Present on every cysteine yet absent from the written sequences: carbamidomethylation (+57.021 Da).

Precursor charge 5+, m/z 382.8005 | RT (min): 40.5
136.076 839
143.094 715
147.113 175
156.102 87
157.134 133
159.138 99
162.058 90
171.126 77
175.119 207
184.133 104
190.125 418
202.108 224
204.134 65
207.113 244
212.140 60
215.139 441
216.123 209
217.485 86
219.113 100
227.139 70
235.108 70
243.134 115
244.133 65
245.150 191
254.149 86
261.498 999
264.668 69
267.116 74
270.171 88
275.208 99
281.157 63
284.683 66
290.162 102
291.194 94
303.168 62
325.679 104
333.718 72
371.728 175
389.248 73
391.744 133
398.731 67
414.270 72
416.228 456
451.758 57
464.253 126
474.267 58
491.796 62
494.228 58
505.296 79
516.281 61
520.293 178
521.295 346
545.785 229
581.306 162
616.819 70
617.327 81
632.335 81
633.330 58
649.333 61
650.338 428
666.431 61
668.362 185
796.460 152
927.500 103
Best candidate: ALKDSYAAYMKYTEKK
Reliability: near certain, 99%
Chemical formula: C87H136N20O26S
Calculated mass: 1908.9655 Da
Precursor error: +0.3 ppm
Cleavages seen: 9 of 15
Protein match: Imm downregulated 23 (Esi_0085_0010, D7G7Q2)
Residues: 147-162
Precursor neutral mass: 1908.966 Da
Ions assigned:
147.113 → y1
275.208 → y2
505.296 → y4
668.362 → y5
796.460 → y6
398.731 → y6(2+)
927.500 → y7
464.253 → y7(2+)
545.785 → y8(2+)
581.306 → y9(2+)
616.819 → y10(2+)
325.679 → y5-H2O(2+)
157.134 → a2
494.228 → int KDSY
136.076 → immonium Y
617.327 → y10(2+)+i

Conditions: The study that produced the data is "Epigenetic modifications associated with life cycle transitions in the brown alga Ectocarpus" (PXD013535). Sample organism: Ectocarpus siliculosus. Conditions of this sample: strain: Ec32; material: histones from isolated nuclei; extract: acid-extracted histones, SDS-PAGE gel band, protease digest. The protease used was trypsin. Fragmentation by HCD; spectra measured on Q Exactive HF-X.